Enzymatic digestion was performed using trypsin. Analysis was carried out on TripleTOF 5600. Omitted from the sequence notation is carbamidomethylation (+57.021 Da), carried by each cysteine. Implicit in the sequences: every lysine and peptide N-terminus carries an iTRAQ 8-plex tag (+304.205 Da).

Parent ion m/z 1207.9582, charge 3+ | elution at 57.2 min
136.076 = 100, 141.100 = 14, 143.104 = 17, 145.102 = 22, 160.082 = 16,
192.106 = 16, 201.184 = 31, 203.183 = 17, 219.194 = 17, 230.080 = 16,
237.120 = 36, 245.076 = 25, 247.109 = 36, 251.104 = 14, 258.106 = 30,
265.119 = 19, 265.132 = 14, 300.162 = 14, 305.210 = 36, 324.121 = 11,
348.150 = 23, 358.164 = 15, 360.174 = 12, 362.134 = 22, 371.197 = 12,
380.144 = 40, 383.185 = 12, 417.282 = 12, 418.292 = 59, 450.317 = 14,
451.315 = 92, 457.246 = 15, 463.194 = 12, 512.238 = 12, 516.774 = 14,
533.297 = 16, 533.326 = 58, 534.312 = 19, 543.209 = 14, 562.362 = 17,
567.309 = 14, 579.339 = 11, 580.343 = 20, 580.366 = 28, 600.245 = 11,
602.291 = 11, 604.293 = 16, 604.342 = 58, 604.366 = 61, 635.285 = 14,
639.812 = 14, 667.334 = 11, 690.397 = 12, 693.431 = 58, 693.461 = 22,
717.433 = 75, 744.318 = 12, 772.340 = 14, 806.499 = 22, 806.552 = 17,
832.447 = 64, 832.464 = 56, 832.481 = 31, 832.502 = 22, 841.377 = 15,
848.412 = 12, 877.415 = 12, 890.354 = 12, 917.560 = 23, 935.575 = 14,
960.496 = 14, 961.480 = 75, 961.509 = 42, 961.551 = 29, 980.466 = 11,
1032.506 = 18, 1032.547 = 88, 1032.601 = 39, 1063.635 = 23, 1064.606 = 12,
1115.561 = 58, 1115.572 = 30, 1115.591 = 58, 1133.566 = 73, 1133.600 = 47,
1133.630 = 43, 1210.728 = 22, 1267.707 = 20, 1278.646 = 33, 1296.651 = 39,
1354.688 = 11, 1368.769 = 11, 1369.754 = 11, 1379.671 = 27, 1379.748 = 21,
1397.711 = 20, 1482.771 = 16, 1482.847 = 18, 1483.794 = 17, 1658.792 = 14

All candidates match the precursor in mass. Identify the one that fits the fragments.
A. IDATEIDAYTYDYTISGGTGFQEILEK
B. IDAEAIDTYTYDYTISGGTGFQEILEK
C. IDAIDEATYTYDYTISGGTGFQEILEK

Chosen: C (IDAIDEATYTYDYTISGGTGFQEILEK). Matched b and y fragment ions: 13 for A, 14 for B and 17 for C.

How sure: confident, 99%
Ions assigned: 136.076 imm Y, 305.210 tag ion, 362.134 internal-TYD-H2O, 380.144 internal-TYD, 418.292 b1+, 451.315 y1+, 533.326 b2+, 543.209 internal-YTYD, 580.366 y2+, 604.366 b3+, 693.431 y3+, 717.433 b4+, 832.464 b5+, 917.560 y5-H2O+, 935.575 y5+, 961.509 b6+, 1032.547 b7+, 1063.635 y6+, 1115.591 b8-H2O+, 1133.600 b8+, 1267.707 y8+, 1278.646 b9-H2O+, 1296.651 b9+, 1368.769 y9+, 1397.711 b10+